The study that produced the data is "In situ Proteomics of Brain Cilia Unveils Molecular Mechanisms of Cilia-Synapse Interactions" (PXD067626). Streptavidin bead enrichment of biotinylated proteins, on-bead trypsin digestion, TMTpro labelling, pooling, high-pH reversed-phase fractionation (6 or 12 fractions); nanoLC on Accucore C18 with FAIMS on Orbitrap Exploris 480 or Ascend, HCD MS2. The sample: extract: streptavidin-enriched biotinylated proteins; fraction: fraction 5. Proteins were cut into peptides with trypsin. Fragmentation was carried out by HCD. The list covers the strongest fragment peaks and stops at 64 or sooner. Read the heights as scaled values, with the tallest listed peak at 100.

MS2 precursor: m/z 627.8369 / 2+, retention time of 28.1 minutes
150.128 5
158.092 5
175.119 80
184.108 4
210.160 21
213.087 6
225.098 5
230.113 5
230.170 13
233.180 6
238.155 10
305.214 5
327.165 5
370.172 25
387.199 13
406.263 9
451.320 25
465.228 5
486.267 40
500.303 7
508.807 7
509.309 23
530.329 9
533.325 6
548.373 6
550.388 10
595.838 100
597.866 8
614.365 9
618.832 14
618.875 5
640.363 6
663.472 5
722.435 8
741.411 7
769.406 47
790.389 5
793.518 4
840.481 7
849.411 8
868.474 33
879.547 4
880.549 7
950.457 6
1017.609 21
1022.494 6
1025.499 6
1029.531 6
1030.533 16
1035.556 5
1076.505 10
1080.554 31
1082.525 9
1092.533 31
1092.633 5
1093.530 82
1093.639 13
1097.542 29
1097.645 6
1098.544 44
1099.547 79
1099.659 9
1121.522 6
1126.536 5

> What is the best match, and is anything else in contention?
[TMTpro]-TFSEVPDR
Conf.: probable, 95%

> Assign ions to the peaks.
m/z 175.119: y1
m/z 769.406: b4
m/z 486.267: y4
m/z 868.474: b5
m/z 1080.554: b7
m/z 370.172: y3-NH3
m/z 618.832: precursor-H2O++
m/z 387.199: y3
m/z 406.263: b1
m/z 849.411: y7
m/z 741.411: a4
m/z 840.481: a5
m/z 640.363: b3
m/z 305.214: whole tag
m/z 158.092: y1-NH3